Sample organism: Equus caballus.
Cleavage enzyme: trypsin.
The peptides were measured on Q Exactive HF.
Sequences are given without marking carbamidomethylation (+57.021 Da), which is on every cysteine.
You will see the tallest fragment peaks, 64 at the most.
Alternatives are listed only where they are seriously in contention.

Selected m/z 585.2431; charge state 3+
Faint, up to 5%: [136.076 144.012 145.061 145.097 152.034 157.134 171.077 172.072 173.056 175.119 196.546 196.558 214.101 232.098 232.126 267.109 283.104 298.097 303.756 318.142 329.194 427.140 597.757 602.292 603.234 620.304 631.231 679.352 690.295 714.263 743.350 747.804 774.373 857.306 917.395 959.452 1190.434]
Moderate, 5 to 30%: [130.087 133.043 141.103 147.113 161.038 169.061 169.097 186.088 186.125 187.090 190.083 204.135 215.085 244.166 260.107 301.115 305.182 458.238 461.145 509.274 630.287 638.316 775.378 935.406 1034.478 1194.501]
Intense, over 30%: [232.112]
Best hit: CVN(+0.98)GQCVCHEGFTGK (confidence 98%)
Mods: deamidation on N3
Calculated mass: 1752.7018 Da
Share of listed intensity explained: 61%
Species: Equus caballus
Observed mass: 1752.707 Da
Matched peaks: 130.087 -> y(1)-NH3 | 133.043 -> a(1) | 145.061 -> int N(+0.98)G-CO | 147.113 -> y(1) | 173.056 -> int N(+0.98)G | 186.088 -> int GQ | 186.125 -> y(2)-H2O | 204.135 -> y(2) | 232.112 -> a(2) | 260.107 -> b(2) | 267.109 -> int HE | 298.097 -> int CH | 301.115 -> int N(+0.98)GQ | 305.182 -> y(3) | 427.140 -> int CHE | 461.145 -> int N(+0.98)GQC | 509.274 -> y(5) | 597.757 -> y(10)++ | 620.304 -> y(6)-H2O | 638.316 -> y(6) | 690.295 -> y(12)++ | 747.804 -> y(13)++ | 775.378 -> y(7) | 917.395 -> y(8)-H2O | 935.406 -> y(8) | 1034.478 -> y(9) | 1194.501 -> y(10)